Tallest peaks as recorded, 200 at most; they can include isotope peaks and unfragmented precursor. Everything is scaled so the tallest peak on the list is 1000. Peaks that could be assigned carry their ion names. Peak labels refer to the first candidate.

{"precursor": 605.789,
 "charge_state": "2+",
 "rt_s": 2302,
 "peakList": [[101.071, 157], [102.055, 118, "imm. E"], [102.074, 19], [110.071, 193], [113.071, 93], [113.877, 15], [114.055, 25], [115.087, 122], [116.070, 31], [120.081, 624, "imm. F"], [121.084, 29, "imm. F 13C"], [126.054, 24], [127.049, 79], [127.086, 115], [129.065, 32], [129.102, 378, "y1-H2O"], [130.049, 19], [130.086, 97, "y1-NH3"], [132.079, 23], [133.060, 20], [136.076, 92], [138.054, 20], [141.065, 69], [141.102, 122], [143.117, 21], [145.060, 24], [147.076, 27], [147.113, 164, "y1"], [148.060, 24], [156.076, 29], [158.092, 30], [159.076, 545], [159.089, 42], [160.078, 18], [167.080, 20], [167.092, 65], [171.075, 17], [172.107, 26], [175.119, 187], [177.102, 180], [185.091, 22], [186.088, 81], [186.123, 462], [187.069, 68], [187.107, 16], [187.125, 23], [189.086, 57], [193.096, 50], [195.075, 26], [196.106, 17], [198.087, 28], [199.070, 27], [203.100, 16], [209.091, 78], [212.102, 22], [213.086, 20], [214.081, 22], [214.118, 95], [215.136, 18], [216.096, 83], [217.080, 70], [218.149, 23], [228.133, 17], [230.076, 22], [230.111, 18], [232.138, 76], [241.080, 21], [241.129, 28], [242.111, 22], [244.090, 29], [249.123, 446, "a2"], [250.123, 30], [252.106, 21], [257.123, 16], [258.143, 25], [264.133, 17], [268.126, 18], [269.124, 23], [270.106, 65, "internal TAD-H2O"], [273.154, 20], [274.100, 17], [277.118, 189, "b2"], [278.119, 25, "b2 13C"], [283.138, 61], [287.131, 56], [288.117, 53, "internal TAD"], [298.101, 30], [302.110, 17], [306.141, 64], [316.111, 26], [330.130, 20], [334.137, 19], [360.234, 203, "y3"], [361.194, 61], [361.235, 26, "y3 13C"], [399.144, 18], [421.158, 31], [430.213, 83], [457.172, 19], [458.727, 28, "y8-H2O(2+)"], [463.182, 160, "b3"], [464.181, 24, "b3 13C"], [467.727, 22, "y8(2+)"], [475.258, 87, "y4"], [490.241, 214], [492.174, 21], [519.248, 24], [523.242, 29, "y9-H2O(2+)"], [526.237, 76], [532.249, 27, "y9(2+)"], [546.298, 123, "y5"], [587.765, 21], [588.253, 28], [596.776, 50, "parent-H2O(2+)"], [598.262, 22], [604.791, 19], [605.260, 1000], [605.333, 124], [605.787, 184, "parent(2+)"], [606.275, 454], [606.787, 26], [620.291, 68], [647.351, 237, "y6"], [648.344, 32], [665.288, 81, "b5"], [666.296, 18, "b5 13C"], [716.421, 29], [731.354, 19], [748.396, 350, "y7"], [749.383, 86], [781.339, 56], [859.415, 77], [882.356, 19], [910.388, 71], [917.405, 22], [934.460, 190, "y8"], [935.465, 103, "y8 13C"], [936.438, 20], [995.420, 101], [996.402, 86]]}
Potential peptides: {"FEE[Carbamidomethyl]TTADGRK": "90%"}
Modified residues: carbamidomethylation on E3; Monoisotopic mass: 1209.5626 Da; Bonds covered: 8 of 9; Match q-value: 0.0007; Organism: Homo sapiens; Stretches of unproven order: G8-R9

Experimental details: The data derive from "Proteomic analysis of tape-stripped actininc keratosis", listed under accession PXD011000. Species sampled: Homo sapiens. Sample details: material: skin stratum corneum (tape strip); clinical group: actinic keratosis lesion. Proteolysis was carried out with trypsin. Instrument: Q Exactive (fragmentation by HCD).